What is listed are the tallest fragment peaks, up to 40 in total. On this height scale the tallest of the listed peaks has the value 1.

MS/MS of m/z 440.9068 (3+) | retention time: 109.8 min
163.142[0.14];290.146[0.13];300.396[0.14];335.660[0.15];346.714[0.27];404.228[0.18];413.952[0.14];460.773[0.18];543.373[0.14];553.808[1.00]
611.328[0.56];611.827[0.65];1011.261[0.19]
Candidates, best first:
1. VDWLDRLTFR, probability 99%
PTMs: none; Calculated monoisotopic mass: 1319.6986 Da; Cleavages seen: 5 of 9; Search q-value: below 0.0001; From protein: Phosphatidylinositol 3-kinase catalytic subunit type 3 (Pik3c3, Q6PF93); Protein's organism: Mus musculus; Order taken from the database: R6-R10
Assigned peaks:
m/z 346.714: y5(2+)
m/z 404.228: y6(2+)
m/z 460.773: y7(2+)
m/z 553.808: y8(2+)
m/z 611.328: y9(2+)
m/z 611.827: y9(2+) iso1

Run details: Source organism: Mus musculus. Proteins were digested with trypsin. Mass spectrometer: Orbitrap Exploris 480. Fragmentation method: HCD.